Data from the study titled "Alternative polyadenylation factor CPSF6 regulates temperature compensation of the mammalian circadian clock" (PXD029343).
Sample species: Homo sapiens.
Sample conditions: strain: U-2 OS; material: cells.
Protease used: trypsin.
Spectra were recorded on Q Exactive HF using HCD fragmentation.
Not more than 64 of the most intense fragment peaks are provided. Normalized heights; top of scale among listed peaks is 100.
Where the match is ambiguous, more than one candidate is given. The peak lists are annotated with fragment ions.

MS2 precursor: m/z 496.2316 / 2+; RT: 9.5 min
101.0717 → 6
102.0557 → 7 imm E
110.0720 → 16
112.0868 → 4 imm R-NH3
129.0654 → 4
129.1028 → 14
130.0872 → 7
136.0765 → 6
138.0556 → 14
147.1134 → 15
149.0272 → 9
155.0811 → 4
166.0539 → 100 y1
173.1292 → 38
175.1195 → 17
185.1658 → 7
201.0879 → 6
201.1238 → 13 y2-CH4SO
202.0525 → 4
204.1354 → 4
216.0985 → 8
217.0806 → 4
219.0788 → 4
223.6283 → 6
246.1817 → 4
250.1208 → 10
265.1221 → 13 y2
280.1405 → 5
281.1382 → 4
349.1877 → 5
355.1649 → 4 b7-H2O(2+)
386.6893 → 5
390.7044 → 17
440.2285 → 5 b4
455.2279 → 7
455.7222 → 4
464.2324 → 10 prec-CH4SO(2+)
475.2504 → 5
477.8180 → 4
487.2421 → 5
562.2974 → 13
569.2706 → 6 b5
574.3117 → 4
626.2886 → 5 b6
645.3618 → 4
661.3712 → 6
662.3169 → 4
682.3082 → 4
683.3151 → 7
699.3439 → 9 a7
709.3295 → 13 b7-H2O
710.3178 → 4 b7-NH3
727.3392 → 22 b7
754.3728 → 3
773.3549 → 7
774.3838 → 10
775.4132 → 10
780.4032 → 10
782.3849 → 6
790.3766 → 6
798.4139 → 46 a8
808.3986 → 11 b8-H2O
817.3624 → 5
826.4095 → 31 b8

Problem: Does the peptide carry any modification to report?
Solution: Yes (oxidation on M9).

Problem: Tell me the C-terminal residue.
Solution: That is methionine (M).

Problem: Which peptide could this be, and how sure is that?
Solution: RPGEEGTVM[Oxidation] 99%

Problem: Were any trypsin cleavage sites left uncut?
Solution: The peptide contains none.

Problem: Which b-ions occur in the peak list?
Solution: b4, b5, b6, b7 and b8.

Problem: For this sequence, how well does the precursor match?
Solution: The calculated m/z equals 496.2293; accordingly, the error equals +4.6 ppm.